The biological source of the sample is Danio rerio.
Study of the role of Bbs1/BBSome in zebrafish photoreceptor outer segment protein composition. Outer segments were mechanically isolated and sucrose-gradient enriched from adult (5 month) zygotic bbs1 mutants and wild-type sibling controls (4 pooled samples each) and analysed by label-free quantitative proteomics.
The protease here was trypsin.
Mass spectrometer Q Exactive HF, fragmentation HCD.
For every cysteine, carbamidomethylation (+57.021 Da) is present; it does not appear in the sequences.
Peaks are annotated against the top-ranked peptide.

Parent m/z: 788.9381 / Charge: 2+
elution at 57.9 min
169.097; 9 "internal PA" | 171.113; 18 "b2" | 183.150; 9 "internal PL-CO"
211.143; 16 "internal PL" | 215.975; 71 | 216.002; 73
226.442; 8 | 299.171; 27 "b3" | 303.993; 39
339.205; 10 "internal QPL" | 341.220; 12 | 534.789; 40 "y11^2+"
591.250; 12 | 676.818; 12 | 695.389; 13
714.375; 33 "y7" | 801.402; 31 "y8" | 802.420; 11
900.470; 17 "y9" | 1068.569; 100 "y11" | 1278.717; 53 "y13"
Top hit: VAQPLPAVSPGGLQDK (highly likely)
Calculated monoisotopic mass: 1575.8621 Da
Matched intensity: 59%
Cleavages seen: 6 of 15